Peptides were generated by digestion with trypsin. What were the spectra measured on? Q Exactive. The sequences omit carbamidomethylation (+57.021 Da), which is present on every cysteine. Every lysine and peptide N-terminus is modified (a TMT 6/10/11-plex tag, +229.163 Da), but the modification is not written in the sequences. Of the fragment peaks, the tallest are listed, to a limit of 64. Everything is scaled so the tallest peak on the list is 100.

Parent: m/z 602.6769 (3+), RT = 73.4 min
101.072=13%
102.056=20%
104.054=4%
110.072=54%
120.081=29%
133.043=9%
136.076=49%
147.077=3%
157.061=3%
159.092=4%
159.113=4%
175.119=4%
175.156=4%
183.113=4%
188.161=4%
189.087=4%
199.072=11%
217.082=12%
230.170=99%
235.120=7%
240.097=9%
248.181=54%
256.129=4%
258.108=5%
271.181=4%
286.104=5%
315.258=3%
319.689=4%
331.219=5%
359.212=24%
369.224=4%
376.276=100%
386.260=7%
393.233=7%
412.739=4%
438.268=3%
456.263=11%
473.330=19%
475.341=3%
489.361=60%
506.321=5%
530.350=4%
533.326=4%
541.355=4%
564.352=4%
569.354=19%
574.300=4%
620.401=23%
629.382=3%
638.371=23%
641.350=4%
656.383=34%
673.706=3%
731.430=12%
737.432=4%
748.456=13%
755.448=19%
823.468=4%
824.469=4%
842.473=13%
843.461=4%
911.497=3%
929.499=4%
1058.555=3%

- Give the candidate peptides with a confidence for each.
  EPISVSSEQMLK
Confidence: almost certain

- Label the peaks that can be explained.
  imm(Q): 101.072
imm(E): 102.056
imm(M): 104.054
internal SE-CO: 189.087
internal SE-H2O: 199.072
internal SE: 217.082
tag ion: 230.170
internal EQ-H2O: 240.097
internal EQ: 258.108
a1+: 331.219
b1+: 359.212
y1+: 376.276
b2+: 456.263
y2+: 489.361
a3+: 541.355
b3+: 569.354
y3+: 620.401
b4-H2O+: 638.371
b4+: 656.383
y4-NH3+: 731.430
b5-H2O+: 737.432
y4+: 748.456
b5+: 755.448
b6-H2O+: 824.469
b6+: 842.473
b7-H2O+: 911.497
b7+: 929.499
b8+: 1058.555

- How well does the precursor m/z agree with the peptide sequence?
  Compared with the calculated m/z (602.6743), the error amounts to +4.3 ppm.